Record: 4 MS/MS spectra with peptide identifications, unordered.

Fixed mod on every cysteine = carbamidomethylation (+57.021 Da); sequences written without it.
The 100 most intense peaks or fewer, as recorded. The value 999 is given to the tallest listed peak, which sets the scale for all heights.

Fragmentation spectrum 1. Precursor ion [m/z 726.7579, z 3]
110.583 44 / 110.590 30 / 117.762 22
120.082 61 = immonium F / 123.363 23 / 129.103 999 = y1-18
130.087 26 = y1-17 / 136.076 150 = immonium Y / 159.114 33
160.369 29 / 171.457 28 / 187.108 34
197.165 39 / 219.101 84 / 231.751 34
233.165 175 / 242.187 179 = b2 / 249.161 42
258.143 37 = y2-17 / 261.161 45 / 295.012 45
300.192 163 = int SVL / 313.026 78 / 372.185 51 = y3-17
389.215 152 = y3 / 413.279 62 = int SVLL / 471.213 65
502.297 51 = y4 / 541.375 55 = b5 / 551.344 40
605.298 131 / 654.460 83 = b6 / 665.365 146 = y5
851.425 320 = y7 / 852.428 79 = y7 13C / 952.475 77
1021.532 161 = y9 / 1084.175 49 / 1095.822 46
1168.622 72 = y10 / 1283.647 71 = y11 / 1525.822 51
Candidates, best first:
* IKSVLLKLDFGIGEYINQK [99%]
Formula: C102H168N24O28

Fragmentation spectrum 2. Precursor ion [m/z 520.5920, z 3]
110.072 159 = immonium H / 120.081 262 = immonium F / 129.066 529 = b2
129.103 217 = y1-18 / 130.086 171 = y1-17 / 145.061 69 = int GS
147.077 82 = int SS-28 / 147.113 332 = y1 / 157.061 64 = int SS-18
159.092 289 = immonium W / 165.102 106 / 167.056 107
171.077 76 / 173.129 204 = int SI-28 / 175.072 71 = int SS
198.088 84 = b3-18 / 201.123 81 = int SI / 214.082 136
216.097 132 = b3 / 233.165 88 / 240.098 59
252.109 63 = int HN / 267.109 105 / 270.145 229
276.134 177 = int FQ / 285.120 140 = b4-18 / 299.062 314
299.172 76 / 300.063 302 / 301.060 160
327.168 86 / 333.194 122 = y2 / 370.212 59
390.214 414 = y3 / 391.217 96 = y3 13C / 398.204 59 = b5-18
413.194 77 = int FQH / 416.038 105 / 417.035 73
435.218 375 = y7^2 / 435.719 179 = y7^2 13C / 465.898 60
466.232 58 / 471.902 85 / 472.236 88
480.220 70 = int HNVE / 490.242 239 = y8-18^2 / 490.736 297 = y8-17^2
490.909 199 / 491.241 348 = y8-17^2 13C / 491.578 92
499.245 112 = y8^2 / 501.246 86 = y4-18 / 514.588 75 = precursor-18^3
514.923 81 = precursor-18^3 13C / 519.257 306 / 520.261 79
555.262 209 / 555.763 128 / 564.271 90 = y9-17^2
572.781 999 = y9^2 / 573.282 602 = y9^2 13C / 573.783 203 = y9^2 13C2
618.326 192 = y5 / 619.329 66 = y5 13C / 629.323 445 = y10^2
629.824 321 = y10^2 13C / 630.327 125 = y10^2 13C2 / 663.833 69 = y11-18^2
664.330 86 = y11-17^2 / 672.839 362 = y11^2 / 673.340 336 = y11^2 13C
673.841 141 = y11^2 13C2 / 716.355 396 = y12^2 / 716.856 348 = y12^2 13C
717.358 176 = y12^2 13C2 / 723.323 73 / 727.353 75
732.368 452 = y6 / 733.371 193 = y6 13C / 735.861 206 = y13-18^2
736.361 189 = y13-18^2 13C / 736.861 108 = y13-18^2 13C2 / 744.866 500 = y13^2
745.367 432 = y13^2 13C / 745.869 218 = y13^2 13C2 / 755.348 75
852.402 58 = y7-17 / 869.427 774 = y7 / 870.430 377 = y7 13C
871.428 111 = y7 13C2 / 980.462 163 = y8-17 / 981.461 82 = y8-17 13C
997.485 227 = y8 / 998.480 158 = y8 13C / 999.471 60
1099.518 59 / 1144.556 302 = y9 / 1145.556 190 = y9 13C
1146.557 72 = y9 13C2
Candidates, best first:
* AGSSIFQHNVEGWK [99%]
Formula: C70H102N20O21

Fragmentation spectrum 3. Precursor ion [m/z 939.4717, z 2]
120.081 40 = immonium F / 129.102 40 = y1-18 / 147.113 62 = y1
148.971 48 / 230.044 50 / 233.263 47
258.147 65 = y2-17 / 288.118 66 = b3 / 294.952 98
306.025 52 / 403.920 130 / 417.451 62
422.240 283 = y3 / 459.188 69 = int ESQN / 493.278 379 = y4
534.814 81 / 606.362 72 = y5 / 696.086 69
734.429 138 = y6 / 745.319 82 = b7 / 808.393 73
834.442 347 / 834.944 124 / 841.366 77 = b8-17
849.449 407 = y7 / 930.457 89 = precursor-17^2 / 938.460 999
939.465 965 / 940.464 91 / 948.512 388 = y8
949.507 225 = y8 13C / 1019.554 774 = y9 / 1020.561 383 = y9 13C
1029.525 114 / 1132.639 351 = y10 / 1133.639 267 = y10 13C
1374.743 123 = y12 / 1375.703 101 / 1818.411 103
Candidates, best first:
* TGESQNQLAVDQIAFQK with an M+1 precursor [85%]
Formula: C80H129N23O29

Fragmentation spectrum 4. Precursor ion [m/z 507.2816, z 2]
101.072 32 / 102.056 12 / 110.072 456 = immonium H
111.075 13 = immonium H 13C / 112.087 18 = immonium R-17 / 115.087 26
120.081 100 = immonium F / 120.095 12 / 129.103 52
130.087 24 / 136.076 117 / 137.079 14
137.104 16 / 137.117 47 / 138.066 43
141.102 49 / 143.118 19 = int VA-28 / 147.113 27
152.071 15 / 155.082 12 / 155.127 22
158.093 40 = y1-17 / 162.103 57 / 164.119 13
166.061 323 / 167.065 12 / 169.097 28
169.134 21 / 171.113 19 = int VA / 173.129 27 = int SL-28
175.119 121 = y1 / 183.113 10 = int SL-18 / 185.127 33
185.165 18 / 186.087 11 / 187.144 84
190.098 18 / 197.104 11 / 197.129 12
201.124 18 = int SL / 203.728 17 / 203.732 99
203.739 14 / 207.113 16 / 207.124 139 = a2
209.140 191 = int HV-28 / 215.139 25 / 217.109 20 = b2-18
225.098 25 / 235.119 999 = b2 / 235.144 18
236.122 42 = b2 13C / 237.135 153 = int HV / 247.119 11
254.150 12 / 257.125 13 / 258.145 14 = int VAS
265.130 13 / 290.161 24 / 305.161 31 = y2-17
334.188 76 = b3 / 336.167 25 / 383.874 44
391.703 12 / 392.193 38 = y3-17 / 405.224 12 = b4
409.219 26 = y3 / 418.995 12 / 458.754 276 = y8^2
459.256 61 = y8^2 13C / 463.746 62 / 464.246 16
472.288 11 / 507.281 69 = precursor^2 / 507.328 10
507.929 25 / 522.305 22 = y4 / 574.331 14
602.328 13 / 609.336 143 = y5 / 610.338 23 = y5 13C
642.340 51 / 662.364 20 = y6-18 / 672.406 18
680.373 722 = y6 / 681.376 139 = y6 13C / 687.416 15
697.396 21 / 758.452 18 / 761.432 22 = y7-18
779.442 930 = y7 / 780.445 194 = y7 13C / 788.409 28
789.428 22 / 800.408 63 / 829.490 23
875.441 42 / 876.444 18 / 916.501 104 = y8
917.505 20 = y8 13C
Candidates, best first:
* PHVASLSFR [99%]
Formula: C46H72N14O12

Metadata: Species sampled: Homo sapiens. Cleavage enzyme: trypsin. The spectra were recorded with HCD fragmentation.